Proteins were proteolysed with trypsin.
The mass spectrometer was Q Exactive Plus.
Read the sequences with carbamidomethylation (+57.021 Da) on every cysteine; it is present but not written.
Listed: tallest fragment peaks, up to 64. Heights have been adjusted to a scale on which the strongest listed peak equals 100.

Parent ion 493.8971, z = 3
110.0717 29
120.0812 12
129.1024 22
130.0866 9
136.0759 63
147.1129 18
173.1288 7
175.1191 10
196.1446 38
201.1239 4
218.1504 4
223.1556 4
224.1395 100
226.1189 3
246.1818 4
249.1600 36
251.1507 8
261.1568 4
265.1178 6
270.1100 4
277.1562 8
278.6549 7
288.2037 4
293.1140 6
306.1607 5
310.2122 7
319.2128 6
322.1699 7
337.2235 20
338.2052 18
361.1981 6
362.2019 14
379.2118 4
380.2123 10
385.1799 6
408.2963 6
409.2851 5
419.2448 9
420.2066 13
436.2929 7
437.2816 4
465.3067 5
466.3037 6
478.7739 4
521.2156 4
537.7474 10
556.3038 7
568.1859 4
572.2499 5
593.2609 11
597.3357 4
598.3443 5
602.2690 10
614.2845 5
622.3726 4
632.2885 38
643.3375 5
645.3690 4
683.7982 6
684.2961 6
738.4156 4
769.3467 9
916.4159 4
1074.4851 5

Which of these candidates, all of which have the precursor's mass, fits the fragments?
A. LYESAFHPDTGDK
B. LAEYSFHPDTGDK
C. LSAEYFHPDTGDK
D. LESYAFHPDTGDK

Answer: A

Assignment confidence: 99%
Interpreted peaks: 110.0717 = H immonium, 120.0812 = F immonium, 129.1024 = y1-H2O, 130.0866 = y1-NH3, 136.0759 = Y immonium, 147.1129 = y1, 249.1600 = a2, 265.1178 = internal-YE-CO, 277.1562 = b2, 293.1140 = internal-YE, 385.1799 = y7 2+, 420.2066 = y4, 537.7474 = y10 2+, 593.2609 = y11-H2O 2+, 602.2690 = y11 2+, 614.2845 = y6-H2O, 632.2885 = y6, 683.7982 = y12 2+, 684.2961 = y12 2+ isotope, 769.3467 = y7, 916.4159 = y8, 1074.4851 = y10